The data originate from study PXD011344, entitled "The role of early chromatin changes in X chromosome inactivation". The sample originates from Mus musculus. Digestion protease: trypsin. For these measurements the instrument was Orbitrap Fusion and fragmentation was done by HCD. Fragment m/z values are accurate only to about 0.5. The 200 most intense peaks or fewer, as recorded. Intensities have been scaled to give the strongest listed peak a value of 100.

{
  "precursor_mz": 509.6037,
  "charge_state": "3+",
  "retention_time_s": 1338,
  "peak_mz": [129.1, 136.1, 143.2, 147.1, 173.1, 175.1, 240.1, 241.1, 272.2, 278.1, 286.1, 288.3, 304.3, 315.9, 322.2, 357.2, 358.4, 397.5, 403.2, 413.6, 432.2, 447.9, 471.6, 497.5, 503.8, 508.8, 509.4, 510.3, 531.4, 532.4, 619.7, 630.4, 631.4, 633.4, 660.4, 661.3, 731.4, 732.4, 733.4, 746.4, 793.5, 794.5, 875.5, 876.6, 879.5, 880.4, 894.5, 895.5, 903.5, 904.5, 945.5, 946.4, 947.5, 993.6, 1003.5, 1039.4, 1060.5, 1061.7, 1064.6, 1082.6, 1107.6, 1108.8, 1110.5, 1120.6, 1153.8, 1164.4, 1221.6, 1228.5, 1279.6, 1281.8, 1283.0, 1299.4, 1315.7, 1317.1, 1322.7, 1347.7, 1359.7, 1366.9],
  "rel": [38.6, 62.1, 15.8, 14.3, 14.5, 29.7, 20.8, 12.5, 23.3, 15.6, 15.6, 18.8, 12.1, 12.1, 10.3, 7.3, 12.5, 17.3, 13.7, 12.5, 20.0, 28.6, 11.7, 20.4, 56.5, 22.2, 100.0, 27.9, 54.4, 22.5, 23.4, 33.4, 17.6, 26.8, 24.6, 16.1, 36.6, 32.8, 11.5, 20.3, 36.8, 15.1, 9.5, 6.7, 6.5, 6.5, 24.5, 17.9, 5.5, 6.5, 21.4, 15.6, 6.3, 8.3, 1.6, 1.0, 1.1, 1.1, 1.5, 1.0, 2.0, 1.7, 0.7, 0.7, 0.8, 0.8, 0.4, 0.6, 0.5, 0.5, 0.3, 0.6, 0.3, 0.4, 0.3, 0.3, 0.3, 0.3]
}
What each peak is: 136.1 is imm(Y), 503.8 is precursor-H2O+++, 531.4 is y4, 793.5 is y6, 630.4 is y5, 175.1 is y1, 447.9 is y7++, 633.4 is b5, 894.5 is y7, 532.4 is y4 13C, 240.1 is b2-NH3, 497.5 is y8++, 432.2 is y3, 895.5 is y7 13C, 631.4 is y5 13C, 397.5 is y6++, 286.1 is y2-H2O, 794.5 is y6 13C, 403.2 is b3-NH3, 304.3 is y2, 315.9 is y5++, 993.6 is y8, 879.5 is b7-H2O, 1107.6 is y9, 1108.8 is y9 13C
Candidates, best first:
- QQYNVTYVVKER 0.99
Calculated monoisotopic mass: 1525.7889 Da
Precursor error: +0.2 ppm
Explained intensity: 48%
Bonds covered: 9 of 11
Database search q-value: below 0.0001